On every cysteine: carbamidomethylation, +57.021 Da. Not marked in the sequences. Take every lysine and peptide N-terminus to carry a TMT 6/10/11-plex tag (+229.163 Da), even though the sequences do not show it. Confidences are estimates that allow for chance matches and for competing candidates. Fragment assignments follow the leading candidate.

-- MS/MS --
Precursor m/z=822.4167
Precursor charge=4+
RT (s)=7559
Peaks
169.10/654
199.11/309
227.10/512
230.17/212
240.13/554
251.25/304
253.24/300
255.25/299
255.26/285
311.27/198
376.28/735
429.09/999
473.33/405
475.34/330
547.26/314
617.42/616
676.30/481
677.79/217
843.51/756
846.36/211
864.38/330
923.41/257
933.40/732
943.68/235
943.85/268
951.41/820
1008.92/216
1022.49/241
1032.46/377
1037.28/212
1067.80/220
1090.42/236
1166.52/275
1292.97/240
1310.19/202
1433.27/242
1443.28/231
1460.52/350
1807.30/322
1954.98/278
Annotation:
y1	376.28
y2	475.34
y4	617.42
y6	843.51
b3	547.26
b4	676.30
b6	864.38
b7	951.41
b6-H2O	846.36
b7-H2O	933.40
b8-H2O	1032.46
a7	923.41
internal-PAA	240.13
cleaved tag	230.17
Possible sequences:
1. DSDETSSVPAAFETPSQPEPAAPEAAVK - 90%
Chemical formula: C137[13C]8H226N32[15N]2O52
Explained intensity: 45%
Backbone bonds with an ion: 8 of 27
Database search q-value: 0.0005
Precursor neutral mass: 3285.638 Da

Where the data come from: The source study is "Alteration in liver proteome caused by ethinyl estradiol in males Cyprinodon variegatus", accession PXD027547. Organism of origin: Cyprinodon variegatus. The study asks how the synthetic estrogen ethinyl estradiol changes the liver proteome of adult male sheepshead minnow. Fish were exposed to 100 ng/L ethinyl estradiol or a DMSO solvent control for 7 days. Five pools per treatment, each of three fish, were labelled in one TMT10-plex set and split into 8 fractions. Sample details: run type: fraction series; material: liver; sex: male; TMT mix: 5 ethinyl estradiol 100 ng/L pools and 5 solvent control (DMSO) pools; time: 7 days exposure. Digestion protease: trypsin. Data were collected on LTQ Orbitrap Elite.